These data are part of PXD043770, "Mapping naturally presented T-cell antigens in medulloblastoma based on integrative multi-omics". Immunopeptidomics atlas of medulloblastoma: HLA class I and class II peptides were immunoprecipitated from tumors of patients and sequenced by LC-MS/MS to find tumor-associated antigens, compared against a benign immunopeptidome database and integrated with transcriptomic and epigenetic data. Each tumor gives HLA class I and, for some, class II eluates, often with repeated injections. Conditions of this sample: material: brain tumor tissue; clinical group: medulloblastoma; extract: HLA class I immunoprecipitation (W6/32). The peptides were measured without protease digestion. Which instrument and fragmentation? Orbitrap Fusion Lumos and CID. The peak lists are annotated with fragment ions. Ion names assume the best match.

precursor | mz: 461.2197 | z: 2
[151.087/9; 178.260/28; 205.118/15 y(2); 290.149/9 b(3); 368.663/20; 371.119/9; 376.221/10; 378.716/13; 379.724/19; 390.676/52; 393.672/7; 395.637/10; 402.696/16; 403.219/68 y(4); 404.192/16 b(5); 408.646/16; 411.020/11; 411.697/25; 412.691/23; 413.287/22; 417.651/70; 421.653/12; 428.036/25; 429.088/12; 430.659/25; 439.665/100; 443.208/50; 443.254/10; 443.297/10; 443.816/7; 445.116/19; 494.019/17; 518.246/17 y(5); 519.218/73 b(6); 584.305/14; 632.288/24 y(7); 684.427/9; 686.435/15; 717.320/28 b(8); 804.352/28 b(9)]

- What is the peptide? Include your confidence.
  * AAFGGDPTSV, secure

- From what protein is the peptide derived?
  Acetylcholinesterase (ACHE, P22303), residues 219 to 228.

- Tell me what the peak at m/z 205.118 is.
  Identity of m/z 205.118: y(2) - the last 2 residues (SV), charge 1+.

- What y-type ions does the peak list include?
  y2, y4, y5 and y7.